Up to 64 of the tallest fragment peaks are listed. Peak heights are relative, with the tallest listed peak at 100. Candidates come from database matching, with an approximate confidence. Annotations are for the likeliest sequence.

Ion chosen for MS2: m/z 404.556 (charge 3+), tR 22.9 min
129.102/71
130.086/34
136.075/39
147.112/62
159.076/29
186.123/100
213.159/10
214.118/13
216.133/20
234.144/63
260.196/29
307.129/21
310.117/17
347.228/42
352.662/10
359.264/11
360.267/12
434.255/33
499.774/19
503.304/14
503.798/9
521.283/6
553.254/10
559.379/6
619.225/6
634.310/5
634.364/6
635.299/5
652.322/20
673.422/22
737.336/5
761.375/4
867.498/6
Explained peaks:
ion	m/z
y1	147.112
y2	234.144
y3	347.228
y5	559.379
y6	673.422
y8	867.498
y8++	434.255
y9++	499.774
b2	214.118
y1-H2O	129.102
y1-NH3	130.086
y2-H2O	216.133
a2	186.123
internal-LV	213.159
Best hit: NVMGHNLVISK
Probability correct: 99%
PTMs: none
Formula: C52H90N16O15S
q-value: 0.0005
Measured neutral mass: 1210.646 Da
Residues whose order the peaks leave open: N1-V2, G4-H5, L7-V8

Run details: Proteolysis was carried out with trypsin. Which instrument and fragmentation? Orbitrap Fusion Lumos and HCD.